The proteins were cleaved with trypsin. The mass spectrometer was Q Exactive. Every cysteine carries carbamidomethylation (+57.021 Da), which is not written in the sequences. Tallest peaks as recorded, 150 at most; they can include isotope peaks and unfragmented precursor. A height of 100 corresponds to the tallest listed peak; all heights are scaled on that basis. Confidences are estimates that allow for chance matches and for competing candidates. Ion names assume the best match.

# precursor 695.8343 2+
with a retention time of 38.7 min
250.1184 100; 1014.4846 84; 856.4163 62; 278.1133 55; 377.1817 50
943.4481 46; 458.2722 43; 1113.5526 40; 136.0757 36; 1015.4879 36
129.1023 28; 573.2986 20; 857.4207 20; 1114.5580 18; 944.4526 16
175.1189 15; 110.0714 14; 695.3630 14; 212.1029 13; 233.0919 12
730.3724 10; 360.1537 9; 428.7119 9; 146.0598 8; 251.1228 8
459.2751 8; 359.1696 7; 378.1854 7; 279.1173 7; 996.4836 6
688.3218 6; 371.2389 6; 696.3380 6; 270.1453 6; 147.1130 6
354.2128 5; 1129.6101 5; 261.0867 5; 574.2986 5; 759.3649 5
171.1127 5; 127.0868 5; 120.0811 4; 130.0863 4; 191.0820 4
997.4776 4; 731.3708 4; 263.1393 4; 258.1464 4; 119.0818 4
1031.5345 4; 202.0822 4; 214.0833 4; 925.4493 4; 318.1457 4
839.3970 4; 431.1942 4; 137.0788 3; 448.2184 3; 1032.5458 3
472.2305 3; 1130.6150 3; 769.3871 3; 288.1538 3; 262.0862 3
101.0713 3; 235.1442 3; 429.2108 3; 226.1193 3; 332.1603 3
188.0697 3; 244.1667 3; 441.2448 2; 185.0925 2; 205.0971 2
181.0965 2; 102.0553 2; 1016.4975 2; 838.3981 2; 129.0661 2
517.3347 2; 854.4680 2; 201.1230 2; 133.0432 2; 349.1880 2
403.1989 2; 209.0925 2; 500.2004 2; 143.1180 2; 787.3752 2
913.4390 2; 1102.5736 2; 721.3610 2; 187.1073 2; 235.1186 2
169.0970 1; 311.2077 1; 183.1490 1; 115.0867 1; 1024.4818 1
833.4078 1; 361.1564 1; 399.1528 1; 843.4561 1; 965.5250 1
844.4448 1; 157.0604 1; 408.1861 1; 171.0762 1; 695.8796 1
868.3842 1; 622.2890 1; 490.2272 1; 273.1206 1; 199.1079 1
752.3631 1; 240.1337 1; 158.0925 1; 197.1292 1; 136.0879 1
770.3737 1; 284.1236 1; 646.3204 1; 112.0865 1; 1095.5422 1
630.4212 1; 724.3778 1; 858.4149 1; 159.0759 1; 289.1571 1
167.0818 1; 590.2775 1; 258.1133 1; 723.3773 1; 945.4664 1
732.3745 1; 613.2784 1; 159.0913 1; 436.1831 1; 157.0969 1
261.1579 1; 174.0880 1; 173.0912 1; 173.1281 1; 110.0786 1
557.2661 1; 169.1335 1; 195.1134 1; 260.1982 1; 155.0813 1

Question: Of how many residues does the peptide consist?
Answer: Peptide length = 13 residues.

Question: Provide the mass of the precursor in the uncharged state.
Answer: 1389.654 Da, calculated as (m/z − 1.00728) × 2.

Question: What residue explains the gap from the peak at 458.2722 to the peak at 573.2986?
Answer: Gap 115.0264: aspartate (D), residue mass 115.0269.

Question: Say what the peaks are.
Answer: y1 175.12, y3 371.24, y4 458.27, y5 573.30, y6 688.32, y7 759.36, y8 856.42, y8++ 428.71, y9 943.45, y9++ 472.23, y10 1014.48, y11 1113.55, b2 278.11, b3 377.18, b4 448.22, y1-NH3 158.09, y3-NH3 354.21, y4-NH3 441.24, y8-H2O 838.40, y8-NH3 839.40, y11-H2O 1095.54, b2-NH3 261.09, b3-H2O 359.17, b3-NH3 360.15, b4-NH3 431.19, a2 250.12, a3 349.19, int(VA-CO) 143.12, int(SP-CO) 157.10, int(AS) 159.08, int(SP-H2O) 167.08, int(PA) 169.10, int(PV-CO) 169.13, int(VA) 171.11, int(SP) 185.09, int(PV) 197.13, int(YV-CO) 235.14, int(VAS-H2O) 240.13, int(VAS) 258.15, int(YV) 263.14, int(PAD) 284.12, int(PADD) 399.15, imm(R-NH3) 112.09, imm(Y) 136.08, imm(Y) isotope 137.08, a2 isotope 251.12, b2 isotope 279.12, b3-NH3 isotope 361.16, b3 isotope 378.19, y8++ isotope 429.21, y4 isotope 459.28, y5 isotope 574.30, y8 isotope 857.42, y9 isotope 944.45, y10 isotope 1015.49, y10 2nd isotope 1016.50, y11 isotope 1114.56

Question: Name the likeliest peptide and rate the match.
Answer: NYVASPADDSPVR, 0.99

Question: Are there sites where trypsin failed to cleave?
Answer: No missed sites.

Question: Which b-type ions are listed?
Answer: b2, b3 and b4.

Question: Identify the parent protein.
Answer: Acetyltransferase component of pyruvate dehydrogenase complex (DPMN_022734, A0A9D4SB08), residues 157 to 169 (other genes whose proteins hold it: 1).